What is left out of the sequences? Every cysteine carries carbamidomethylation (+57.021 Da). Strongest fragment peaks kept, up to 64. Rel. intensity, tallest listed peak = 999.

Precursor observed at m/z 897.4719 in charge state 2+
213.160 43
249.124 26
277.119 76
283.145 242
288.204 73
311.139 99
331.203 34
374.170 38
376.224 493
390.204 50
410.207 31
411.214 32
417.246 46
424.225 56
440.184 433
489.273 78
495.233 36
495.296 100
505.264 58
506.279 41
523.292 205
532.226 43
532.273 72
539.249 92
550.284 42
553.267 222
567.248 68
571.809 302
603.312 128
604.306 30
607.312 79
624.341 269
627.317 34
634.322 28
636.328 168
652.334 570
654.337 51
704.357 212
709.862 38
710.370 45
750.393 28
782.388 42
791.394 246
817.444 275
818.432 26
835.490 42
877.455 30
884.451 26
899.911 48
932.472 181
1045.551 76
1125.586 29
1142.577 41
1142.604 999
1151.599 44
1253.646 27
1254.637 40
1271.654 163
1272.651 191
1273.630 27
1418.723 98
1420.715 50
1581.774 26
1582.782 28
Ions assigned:
| m/z | ion |
|---|---|
| 213.16 | b2+ |
| 249.12 | int FE-CO |
| 277.12 | int FE |
| 283.15 | int YF-CO |
| 288.20 | y2+ |
| 311.14 | int YF |
| 374.17 | int FEP |
| 376.22 | b3+ |
| 410.21 | int VYF |
| 417.25 | y3+ |
| 440.18 | int YFE |
| 495.30 | a4+ |
| 523.29 | b4+ |
| 532.27 | y4+ |
| 539.25 | int VYFE |
| 571.81 | y10++ |
| 603.31 | y5+ |
| 624.34 | a5+ |
| 627.32 | y11-H2O++ |
| 634.32 | b5-H2O+ |
| 636.33 | y11++ |
| 652.33 | b5+ |
| 704.36 | y6+ |
| 709.86 | y12++ |
| 782.39 | y13-H2O++ |
| 791.39 | y13++ |
| 817.44 | y7+ |
| 932.47 | y8+ |
| 1045.55 | y9+ |
| 1125.59 | y10-NH3+ |
| 1142.60 | y10+ |
| 1253.65 | y11-H2O+ |
| 1254.64 | y11-NH3+ |
| 1271.65 | y11+ |
| 1272.65 | y11+ iso1 |
| 1418.72 | y12+ |
| 1581.77 | y13+ |
| 1582.78 | y13+ iso1 |
Candidate peptides: {"LVYFEPLDLTADEIR": 0.99}
Chemical formula: C83H128N18O26
Calculated monoisotopic mass: 1792.9247 Da
Precursor error: +2.5 ppm
Matched intensity: 82%
Cleavages seen: 12 of 14
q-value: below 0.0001
Neutral mass: 1792.929 Da

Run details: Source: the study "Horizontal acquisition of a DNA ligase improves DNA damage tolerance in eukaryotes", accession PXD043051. Taxonomy: Adineta vaga. Sample conditions: material: whole animal soluble protein extract. Proteolysis: trypsin. MS instrument: timsTOF Pro.